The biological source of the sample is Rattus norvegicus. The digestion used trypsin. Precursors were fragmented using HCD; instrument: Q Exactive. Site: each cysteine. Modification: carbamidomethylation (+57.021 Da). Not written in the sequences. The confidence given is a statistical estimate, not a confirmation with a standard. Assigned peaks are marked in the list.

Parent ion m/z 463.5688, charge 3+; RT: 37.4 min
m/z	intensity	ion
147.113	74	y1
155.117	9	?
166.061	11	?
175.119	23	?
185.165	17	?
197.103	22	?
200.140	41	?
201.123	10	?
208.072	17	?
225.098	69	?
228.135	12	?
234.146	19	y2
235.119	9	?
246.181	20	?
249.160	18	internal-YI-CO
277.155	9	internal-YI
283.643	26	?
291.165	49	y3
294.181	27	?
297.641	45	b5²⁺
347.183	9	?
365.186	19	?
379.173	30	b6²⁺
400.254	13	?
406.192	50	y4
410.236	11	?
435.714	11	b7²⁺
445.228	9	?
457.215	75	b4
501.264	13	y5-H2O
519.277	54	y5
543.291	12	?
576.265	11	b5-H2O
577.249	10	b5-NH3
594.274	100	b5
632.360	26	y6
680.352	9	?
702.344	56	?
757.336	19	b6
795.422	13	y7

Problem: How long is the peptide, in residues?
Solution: The peptide has 12 residues.

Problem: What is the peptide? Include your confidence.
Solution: RQGDHYILN[Deamidated]GSK
Match probability: 0.99

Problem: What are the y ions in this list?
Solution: y1, y2, y3, y4, y5, y6 and y7.

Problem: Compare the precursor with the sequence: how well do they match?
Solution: m/z calculated: 463.5688. Resulting error: +0.1 ppm.